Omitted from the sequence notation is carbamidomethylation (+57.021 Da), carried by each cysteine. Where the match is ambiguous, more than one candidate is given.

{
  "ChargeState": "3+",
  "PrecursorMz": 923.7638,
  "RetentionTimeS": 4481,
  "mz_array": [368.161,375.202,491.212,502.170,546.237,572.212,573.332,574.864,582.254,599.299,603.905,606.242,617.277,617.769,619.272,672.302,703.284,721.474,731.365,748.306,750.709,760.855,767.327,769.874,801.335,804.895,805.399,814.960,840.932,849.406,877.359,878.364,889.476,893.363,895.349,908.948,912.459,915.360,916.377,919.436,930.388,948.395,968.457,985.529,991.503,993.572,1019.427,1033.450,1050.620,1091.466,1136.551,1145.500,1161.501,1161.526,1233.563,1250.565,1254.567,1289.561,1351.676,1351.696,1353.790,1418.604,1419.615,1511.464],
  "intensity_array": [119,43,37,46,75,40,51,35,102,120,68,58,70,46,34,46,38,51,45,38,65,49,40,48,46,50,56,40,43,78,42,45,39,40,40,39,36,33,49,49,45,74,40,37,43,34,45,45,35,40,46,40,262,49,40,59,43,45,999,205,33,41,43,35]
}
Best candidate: FVDEQEEAAAAAGEPGPDPSEVDGLLR (0.90)
Modified residues: none
Elemental formula: C118H181N31O46
Theoretical neutral mass: 2768.2777 Da
Mass error: -2.9 ppm
Explained intensity: 47%
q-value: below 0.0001
Organism: Bos taurus
Neutral mass: 2768.270 Da
Marked peaks: 491.212: b4; 573.332: y5; 599.299: y11++; 619.272: b5; 748.306: b6; 760.855: y15-NH3++; 804.895: y16++; 805.399: y16++ M+1; 877.359: b7; 878.364: b7 M+1; 930.388: b8-H2O; 948.395: b8; 985.529: y9; 1019.427: b9; 1161.501: b11; 1289.561: b13; 1351.676: y13; 1418.604: b14; 1419.615: b14 M+1

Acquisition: The sample analysed here came from Bos taurus. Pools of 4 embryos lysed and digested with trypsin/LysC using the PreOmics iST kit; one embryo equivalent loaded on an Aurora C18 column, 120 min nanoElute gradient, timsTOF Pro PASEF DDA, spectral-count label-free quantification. Sample conditions: material: pool of 4 embryos; time: 8-12 cell stage. Proteolysis: trypsin. Instrument used: timsTOF.